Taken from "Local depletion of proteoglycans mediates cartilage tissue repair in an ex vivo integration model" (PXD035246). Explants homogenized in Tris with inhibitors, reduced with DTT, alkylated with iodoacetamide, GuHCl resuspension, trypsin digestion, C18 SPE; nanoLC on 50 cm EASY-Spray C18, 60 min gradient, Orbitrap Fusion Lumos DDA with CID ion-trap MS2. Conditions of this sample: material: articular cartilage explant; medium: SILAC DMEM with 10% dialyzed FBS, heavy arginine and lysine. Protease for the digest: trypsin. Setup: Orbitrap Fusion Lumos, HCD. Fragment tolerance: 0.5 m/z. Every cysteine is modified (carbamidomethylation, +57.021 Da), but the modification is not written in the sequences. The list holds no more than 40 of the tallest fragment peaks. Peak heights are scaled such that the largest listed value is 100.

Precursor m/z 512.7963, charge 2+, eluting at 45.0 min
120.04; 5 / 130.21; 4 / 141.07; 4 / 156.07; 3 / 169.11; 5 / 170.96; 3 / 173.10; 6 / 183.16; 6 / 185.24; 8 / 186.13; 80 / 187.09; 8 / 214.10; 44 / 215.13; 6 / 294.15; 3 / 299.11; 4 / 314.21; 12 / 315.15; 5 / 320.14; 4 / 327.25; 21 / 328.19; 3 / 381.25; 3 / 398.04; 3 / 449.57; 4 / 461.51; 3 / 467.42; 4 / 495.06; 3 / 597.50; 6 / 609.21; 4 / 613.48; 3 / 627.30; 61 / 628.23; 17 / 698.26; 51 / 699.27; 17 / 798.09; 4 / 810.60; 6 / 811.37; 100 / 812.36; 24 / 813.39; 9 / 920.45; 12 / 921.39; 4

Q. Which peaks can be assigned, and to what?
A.
mz,ion
185.24,y1
186.13,a2
214.10,b2
299.11,a3
314.21,y5(2+)
327.25,b3
381.25,b4-NH3
495.06,b5
609.21,y5-H2O
627.30,y5
628.23,y5+i
698.26,y6
699.27,y6+i
811.37,y7
812.36,y7+i

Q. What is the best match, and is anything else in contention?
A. NVLAPLMTR[+10.0083] (99%)

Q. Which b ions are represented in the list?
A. b2, b3 and b5.